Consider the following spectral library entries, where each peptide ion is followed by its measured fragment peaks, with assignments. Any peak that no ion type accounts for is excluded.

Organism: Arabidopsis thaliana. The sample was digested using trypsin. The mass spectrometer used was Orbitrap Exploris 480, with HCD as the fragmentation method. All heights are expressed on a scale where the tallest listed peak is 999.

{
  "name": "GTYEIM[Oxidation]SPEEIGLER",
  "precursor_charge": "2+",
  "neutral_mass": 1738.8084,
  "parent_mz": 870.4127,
  "mz_values": [136.075, 171.111, 175.118, 235.073, 261.124, 293.112, 304.127, 322.138, 433.167, 451.180, 474.264, 587.352, 942.488, 1011.510, 1029.520, 1158.543, 1176.555, 1225.630, 1289.624],
  "intensity_values": [869, 99, 551, 113, 110, 330, 296, 164, 160, 414, 293, 181, 999, 120, 967, 144, 725, 278, 258],
  "assignment": ["imm(Y)", "int(IG)", "y1", "int(M[Oxidation]S)", "int(IM[Oxidation])", "int(YE)", "b3-H2O", "b3", "b4-H2O", "b4", "y4", "y5", "y8", "y9-H2O", "y9", "y10-H2O", "y10", "y11-CH4SO", "y11"]
}
Confidence in the match: confident, 99%

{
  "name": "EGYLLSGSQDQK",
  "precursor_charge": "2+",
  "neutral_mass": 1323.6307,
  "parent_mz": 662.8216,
  "mz_values": [129.102, 130.086, 136.076, 147.113, 169.060, 187.071, 258.145, 275.170, 332.125, 350.133, 749.341, 862.433, 975.507],
  "intensity_values": [688, 184, 999, 189, 146, 192, 122, 176, 126, 411, 632, 529, 117],
  "assignment": ["y1-H2O", "y1-NH3", "imm(Y)", "y1", "b2-H2O", "b2", "y2-NH3", "y2", "b3-H2O", "b3", "y7", "y8", "y9"]
}
Confidence in the match: confident, 99%

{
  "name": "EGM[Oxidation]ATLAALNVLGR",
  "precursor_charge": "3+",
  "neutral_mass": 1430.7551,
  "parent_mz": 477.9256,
  "mz_values": [158.093, 175.119, 232.140, 316.095, 345.223, 444.292, 558.333, 671.431, 672.304, 690.314, 742.463, 813.498],
  "intensity_values": [163, 762, 283, 229, 559, 350, 999, 263, 194, 177, 315, 173],
  "assignment": ["y1-NH3", "y1", "y2", "b3-H2O", "y3", "y4", "y5", "y6", "b7-H2O", "b7", "y7", "y8"]
}
Confidence in the match: confident, 99%

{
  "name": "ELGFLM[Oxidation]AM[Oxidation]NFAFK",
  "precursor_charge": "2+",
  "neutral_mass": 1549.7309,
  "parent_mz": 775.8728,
  "mz_values": [120.081, 129.102, 130.086, 147.113, 177.102, 205.097, 215.139, 219.078, 225.123, 243.133, 261.127, 294.182, 300.155, 318.181, 365.218, 429.211, 496.224, 626.329, 773.371, 778.378, 780.402, 844.401, 927.444, 991.435, 1040.520],
  "intensity_values": [999, 321, 135, 225, 173, 60, 435, 56, 188, 91, 64, 117, 89, 106, 61, 135, 56, 88, 66, 71, 103, 190, 236, 137, 131],
  "assignment": ["imm(F)", "y1-H2O", "y1-NH3", "y1", "int(GF-CO)", "int(GF)", "a2", "int(M[Oxidation]A)", "b2-H2O", "b2", "int(LM[Oxidation])", "y2", "b3", "int(LGF)", "y3", "b4-H2O", "y8++", "y5", "y6", "b7", "y7-CH4SO", "y7", "y8-CH4SO", "y8", "y9-CH4SO"]
}
Confidence in the match: confident, 99%

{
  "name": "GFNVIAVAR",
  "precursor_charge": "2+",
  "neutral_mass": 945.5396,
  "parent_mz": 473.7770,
  "mz_values": [120.081, 143.118, 158.093, 171.113, 175.119, 177.102, 185.129, 186.124, 187.087, 205.097, 214.119, 229.128, 246.155, 262.118, 291.145, 319.141, 345.224, 416.261, 529.346, 628.416, 725.426, 742.462],
  "intensity_values": [828, 262, 113, 121, 592, 740, 82, 280, 55, 313, 123, 95, 84, 55, 54, 338, 95, 545, 999, 278, 61, 386],
  "assignment": ["imm(F)", "int(AV-CO)", "y1-NH3", "int(AV)", "y1", "a2", "int(IA)", "int(NV-CO)", "b2-H2O", "b2", "int(NV)", "y2-NH3", "y2", "int(FN)", "a3", "b3", "y3", "y4", "y5", "y6", "y7-NH3", "y7"]
}
Confidence in the match: confident, 99%